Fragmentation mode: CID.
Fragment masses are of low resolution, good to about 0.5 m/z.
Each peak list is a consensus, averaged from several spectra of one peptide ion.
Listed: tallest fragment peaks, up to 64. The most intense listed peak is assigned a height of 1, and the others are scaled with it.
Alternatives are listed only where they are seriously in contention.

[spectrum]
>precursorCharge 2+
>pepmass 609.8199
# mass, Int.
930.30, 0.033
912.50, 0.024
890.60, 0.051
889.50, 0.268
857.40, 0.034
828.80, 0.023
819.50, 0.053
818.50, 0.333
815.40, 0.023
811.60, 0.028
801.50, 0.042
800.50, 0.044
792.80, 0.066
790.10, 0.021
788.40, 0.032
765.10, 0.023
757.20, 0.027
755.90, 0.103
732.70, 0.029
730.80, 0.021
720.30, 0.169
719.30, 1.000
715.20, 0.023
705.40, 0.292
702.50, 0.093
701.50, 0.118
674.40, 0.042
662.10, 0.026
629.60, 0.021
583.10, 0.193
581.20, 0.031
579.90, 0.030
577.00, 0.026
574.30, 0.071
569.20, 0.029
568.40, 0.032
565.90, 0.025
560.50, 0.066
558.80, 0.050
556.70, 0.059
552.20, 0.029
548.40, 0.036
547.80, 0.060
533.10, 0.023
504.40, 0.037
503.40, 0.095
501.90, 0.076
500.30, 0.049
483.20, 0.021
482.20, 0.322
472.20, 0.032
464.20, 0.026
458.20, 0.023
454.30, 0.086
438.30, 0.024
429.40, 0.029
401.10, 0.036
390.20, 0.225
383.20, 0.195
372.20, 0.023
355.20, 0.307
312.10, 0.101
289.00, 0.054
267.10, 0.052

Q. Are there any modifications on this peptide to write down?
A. Negative.

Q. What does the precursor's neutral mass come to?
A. 1217.625 Da = 2 × (m/z − 1.00728).

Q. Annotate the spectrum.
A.
- y6, 719.30
- y7, 818.50
- b5-H2O, 482.20
- y8, 889.50
- y3, 390.20
- b4-H2O, 383.20
- y6 M+1, 720.30
- y6-H2O, 701.50
- b3-H2O, 312.10
- y4, 503.40
- y7 M+1, 819.50
- y8 M+1, 890.60
- b5, 500.30
- y7-H2O, 800.50
- y4 M+1, 504.40
- b9-H2O, 912.50
- y3-H2O, 372.20
- b5-H2O M+1, 483.20

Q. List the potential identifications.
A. ESIAVDTLTNR
Estimated probability: 99%

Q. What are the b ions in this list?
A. b5.